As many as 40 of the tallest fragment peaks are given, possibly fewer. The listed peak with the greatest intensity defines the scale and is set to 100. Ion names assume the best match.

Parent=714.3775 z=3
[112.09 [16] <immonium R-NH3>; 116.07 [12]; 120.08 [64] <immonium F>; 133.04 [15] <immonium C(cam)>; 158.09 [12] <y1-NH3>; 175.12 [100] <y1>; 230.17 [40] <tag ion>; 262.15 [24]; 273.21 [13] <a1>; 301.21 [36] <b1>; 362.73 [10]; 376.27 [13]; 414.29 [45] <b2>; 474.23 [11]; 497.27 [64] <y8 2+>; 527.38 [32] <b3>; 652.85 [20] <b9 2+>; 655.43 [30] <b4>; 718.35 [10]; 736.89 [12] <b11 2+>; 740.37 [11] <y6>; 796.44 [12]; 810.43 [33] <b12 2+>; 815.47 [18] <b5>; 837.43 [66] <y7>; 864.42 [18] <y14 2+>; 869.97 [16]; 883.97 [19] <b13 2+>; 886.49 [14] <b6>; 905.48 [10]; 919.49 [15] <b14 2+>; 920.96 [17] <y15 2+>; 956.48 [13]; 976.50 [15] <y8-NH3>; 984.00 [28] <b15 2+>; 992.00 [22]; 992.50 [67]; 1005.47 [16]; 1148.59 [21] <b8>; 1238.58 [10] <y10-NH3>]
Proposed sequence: (+229.16)-AILQC(+57.02)AFDRPAFFAER (0.99)
Theoretical neutral mass: 2140.1091 Da
Error: +0.7 ppm
Intensity explained: 77%
Bond coverage: 14 of 15
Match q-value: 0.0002
Residues whose order the peaks leave open: F7-D8

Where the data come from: Sample organism: Gallus gallus. Conditions of this sample: strain: specific-pathogen-free chicken; material: bursa of Fabricius; fraction: 5. Protease: trypsin. Recorded with HCD fragmentation (instrument: Q Exactive Plus).